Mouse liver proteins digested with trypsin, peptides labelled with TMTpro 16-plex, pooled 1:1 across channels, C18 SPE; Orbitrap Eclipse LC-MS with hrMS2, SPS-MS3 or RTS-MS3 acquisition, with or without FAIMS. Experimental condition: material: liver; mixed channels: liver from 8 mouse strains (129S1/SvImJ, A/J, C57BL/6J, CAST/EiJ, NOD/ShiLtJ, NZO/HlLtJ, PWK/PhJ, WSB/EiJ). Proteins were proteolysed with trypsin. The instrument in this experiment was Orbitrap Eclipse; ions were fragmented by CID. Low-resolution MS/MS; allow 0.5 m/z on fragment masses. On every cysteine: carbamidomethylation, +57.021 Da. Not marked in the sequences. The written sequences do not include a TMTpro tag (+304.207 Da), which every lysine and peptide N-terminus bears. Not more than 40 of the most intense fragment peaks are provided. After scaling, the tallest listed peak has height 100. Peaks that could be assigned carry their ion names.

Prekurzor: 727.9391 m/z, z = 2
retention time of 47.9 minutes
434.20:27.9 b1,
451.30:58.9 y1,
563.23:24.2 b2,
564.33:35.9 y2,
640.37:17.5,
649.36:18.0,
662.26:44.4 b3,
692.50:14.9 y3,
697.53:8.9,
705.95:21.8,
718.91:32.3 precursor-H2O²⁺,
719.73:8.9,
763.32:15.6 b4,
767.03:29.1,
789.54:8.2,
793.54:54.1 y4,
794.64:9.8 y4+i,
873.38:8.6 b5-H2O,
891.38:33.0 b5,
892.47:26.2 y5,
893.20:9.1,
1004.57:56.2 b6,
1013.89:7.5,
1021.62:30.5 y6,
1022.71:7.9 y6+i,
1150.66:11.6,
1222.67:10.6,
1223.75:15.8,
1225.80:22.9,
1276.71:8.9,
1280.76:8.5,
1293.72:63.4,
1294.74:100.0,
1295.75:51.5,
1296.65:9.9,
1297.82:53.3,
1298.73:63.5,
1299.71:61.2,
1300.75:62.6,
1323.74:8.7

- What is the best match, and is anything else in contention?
  EEVTQLK 99%

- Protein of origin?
  Ribosome-binding protein 1 (Rrbp1, Q6ZPS0), residues 738 to 744.